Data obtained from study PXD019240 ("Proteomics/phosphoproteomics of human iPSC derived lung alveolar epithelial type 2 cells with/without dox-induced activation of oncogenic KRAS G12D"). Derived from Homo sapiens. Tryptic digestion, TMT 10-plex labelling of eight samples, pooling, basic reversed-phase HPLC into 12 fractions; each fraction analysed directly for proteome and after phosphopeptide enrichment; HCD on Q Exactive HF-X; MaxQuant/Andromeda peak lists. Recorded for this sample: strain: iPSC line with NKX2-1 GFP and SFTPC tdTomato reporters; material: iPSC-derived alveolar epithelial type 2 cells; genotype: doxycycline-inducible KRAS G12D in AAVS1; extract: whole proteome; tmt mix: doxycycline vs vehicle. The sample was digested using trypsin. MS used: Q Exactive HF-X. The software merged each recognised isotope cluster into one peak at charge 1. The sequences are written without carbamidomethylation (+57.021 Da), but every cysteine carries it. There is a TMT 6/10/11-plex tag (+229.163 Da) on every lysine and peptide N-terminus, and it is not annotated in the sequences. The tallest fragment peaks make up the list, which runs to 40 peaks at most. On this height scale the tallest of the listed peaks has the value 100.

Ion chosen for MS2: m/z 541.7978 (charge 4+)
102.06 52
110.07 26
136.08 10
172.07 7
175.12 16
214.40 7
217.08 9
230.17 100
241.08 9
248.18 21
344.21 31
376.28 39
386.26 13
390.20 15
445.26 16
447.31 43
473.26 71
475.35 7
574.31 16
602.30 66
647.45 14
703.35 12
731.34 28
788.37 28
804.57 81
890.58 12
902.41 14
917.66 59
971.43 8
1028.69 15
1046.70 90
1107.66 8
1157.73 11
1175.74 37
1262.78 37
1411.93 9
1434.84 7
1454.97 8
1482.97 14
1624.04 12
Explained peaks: y1 at 376.28, y2 at 447.31, y3 at 804.57, y4 at 917.66, y5 at 1046.70, y6 at 1175.74, y7 at 1262.78, b1 at 344.21, b2 at 473.26, b3 at 602.30, b4 at 731.34, b5 at 788.37, b6 at 902.41, y5-18 at 1028.69, y6-18 at 1157.73, b7-18 at 971.43, a2 at 445.26, a3 at 574.31, a4 at 703.35, int GN at 172.07, int SE at 217.08, Imm-E at 102.06, whole tag at 230.17
Best hit: NEEEGNSEEIKAK
Certainty: firm
Modifications: only the fixed ones; Formula: C83[13C]12H157N20[15N]3O33; Calculated monoisotopic mass: 2163.1628 Da; Error: -0.3 ppm; Explained intensity: 81%; Bonds covered: 12 of 12; Source protein: CAAX prenyl protease 1 homolog (ZMPSTE24, O75844); Stretches of unproven order: none